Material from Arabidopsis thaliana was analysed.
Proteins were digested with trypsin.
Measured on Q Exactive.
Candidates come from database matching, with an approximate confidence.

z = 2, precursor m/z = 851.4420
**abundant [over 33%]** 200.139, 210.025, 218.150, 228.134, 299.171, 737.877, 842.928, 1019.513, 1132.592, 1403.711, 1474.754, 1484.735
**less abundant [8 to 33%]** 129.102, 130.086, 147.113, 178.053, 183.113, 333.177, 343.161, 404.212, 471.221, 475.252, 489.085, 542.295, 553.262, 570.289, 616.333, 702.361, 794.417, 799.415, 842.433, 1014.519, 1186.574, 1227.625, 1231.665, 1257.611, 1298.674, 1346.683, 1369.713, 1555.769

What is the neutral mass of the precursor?
Take the m/z, subtract 1.00728, multiply what remains by 2, and you get 1700.869 Da.

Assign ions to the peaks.
129.102 y1-H2O | 130.086 y1-NH3 | 147.113 y1 | 200.139 a2 | 218.150 y2 | 228.134 b2 | 299.171 b3 | 333.177 y3 | 343.161 AGDV internal | 404.212 y4 | 471.221 b5 | 475.252 y5 | 542.295 a6 | 553.262 b6-NH3 | 570.289 b6 | 616.333 y12^2 | 702.361 y14^2 | 737.877 y15^2 | 794.417 y16^2 | 842.433 precursor-H2O^2 | 842.928 precursor-NH3^2 | 1019.513 y10 | 1132.592 y11 | 1227.625 b12 | 1231.665 y12 | 1298.674 b13 | 1346.683 y13 | 1369.713 b14 | 1403.711 y14 | 1474.754 y15 | 1484.735 b15 | 1555.769 b16

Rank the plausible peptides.
#1 NLAGDVIGTRTEAADAK: very high

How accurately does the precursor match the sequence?
By calculation the m/z is 851.4419, which means an error of +0.1 ppm.

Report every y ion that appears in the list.
y1, y2, y3, y4, y5, y10, y11, y12, y13, y14, y15 and y16.

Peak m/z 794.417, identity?
At m/z 794.417 the ion is y16^2, which denotes the last 16 residues (LAGDVIGTRTEAADAK), charge 2+.